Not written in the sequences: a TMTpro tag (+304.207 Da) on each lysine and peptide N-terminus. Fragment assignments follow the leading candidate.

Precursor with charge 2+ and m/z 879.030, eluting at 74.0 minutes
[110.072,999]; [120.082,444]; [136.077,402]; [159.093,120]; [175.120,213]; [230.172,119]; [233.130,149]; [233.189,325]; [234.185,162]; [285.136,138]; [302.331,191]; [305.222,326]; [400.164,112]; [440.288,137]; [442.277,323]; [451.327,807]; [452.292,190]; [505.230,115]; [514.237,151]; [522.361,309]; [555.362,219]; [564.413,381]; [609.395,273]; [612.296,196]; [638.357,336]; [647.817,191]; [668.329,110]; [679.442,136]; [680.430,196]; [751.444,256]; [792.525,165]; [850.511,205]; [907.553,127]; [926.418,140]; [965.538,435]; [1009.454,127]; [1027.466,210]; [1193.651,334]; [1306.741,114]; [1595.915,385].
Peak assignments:
ion	m/z
Imm-F	120.082
y(1)	451.327
b(1)	452.292
y(2)	564.413
b(3)	638.357
y(3)	679.442
b(4)	751.444
y(4)	792.525
b(5)	850.511
y(5)	907.553
b(6)	965.538
b(8)	1193.651
b(9)	1306.741
Best match: FGEIVDIDIK (0.99)
Calculated mass: 1756.0268 Da; Intensity explained: 38%; Bond coverage: 8 of 9; Source protein: Msx2-interacting protein (Spen, Q62504); Protein positions: 462-471; Organism: Mus musculus; Stretches of unproven order: G2-E3

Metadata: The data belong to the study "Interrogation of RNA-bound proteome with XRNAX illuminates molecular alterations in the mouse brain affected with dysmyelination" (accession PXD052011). The sample is from Mus musculus. Recorded for this sample: material: whole brain. The enzyme used for digestion was trypsin. The spectra come from Q Exactive HF-X, and fragmentation was by HCD.